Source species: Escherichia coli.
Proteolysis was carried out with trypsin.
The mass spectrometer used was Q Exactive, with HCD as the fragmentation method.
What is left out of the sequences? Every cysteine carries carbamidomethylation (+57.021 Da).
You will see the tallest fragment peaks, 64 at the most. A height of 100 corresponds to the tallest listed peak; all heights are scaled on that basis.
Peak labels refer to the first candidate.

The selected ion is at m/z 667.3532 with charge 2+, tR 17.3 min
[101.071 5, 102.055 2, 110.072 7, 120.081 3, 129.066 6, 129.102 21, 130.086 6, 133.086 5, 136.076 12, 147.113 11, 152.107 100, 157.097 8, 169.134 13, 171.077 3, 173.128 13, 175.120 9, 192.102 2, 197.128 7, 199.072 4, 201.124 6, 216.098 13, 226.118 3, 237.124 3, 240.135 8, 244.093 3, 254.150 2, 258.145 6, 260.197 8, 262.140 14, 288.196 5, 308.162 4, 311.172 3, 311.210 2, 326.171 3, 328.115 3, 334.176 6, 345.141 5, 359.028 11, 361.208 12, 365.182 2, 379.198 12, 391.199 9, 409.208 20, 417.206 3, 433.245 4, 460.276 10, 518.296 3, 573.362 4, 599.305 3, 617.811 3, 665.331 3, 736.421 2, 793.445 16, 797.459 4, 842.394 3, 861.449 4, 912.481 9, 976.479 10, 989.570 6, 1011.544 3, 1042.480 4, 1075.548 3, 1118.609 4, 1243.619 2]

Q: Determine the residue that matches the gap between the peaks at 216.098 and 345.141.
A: It works out to 129.043, which fits glutamate (E) (residue mass 129.043).

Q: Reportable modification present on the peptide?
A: Yes; crotonylation on K4.

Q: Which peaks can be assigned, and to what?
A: 147.113: y1, 262.140: y2, 361.208: y3, 460.276: y4, 573.362: y5, 736.421: y6, 793.445: y7, 989.570: y8, 1118.609: y9, 216.098: b2, 345.141: b3, 129.102: y1-H2O, 130.086: y1-NH3, 199.072: b2-NH3, 328.115: b3-NH3, 334.176: int GYI, 433.245: int GYIV, 102.055: imm E, 136.076: imm Y

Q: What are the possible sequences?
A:
* TNEK(+68.03)GYIVVDK (very high, 99%)